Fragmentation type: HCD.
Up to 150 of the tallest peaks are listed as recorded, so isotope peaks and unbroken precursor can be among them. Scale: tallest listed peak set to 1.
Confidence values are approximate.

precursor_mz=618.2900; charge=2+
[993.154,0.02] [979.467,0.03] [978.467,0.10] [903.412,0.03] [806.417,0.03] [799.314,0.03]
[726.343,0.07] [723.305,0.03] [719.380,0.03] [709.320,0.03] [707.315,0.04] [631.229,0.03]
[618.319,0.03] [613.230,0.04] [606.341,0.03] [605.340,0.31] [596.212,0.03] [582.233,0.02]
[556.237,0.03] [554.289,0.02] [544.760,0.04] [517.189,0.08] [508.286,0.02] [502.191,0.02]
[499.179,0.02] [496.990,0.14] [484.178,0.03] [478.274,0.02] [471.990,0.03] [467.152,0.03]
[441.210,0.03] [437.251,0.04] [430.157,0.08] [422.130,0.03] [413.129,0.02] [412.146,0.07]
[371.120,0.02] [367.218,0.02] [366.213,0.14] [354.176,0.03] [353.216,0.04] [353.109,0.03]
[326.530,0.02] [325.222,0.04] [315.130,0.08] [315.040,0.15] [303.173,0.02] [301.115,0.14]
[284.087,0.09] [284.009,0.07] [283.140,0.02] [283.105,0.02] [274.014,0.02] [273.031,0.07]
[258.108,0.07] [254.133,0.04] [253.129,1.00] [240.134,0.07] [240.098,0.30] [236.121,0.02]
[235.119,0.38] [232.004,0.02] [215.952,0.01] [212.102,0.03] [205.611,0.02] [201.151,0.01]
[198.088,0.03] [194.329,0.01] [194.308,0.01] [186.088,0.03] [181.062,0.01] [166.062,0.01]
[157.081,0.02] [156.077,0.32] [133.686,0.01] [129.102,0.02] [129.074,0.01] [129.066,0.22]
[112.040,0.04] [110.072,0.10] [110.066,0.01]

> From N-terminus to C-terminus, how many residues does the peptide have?
It has 12 residues.

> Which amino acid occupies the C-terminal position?
Histidine, i.e. H.

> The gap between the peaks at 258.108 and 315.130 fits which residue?
The observed gap, 57.022, agrees with the residue mass of glycine (G), 57.021.

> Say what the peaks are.
imm H at 110.072; y1 at 156.077; y1 isotope at 157.081; int(QG) at 186.088; int(NP) at 212.102; y2-H2O at 235.119; y2-H2O isotope at 236.121; b2-H2O at 240.098; int(PAA) at 240.134; y2 at 253.129; y2 isotope at 254.133; b2 at 258.108; int(NPA) at 283.140; int(QGD) at 301.115; y6++ at 303.173; b3 at 315.130; int(PAAI) at 353.216; int(NPAA) at 354.176; y3 at 366.213; y3 isotope at 367.218; b4-H2O at 412.146; b4-NH3 at 413.129; b4 at 430.157; y4 at 437.251; b5-H2O at 499.179; y5 at 508.286; b5 at 517.189; y11-H2O++ at 544.760; y6 at 605.340; y6 isotope at 606.341; b6 at 631.229; y7 at 719.380; b8 at 799.314; y8 at 806.417; y10 at 978.467; y10 isotope at 979.467

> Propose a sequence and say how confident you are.
[Acetyl]-SQGDSNPAAIPH
Posterior probability: 90%

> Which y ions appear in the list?
y1, y2, y3, y4, y5, y6, y7, y8 and y10.

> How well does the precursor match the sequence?
The theoretical m/z is 618.2862, which gives an error of +6.2 ppm.

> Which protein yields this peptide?
Platelet-activating factor acetylhydrolase IB subunit alpha2 (PAFAH1B2, P68402), residues 2 to 13.